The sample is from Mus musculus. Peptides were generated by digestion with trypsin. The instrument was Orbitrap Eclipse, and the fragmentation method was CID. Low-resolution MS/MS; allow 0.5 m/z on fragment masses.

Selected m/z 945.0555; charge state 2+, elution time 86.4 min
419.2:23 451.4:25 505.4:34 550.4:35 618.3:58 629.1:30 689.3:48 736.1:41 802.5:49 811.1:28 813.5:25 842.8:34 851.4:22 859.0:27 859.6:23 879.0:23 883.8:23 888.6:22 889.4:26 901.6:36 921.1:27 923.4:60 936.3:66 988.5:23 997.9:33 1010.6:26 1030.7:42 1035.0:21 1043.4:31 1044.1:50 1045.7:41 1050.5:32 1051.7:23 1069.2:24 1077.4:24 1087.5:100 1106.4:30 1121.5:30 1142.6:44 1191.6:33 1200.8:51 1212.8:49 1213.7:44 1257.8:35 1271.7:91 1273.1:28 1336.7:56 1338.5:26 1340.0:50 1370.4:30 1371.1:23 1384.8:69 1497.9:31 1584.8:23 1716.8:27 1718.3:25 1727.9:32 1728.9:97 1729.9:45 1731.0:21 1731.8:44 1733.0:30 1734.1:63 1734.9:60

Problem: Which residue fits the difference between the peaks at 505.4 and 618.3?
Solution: Spacing 112.9 -> leucine or isoleucine (L/I), residue mass 113.1.

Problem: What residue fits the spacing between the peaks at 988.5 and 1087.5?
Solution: Difference 99.0, in line with valine (V) (residue mass 99.1).

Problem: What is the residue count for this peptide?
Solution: Length: 14 residues.

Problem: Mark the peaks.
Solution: b2 (505.4), b3 (618.3), b5 (802.5), y7 (859.6), b6 (901.6), parent-H2O^2+ (936.3), y8 (988.5), b7 (1030.7), y9 (1087.5), y10 (1200.8), b9 (1257.8), y11 (1271.7), y12 (1384.8), y13 (1497.9)

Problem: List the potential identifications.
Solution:
- [TMTpro]-SLLAIVENLLTENR, 99%

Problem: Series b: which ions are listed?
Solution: b2, b3, b5, b6, b7 and b9.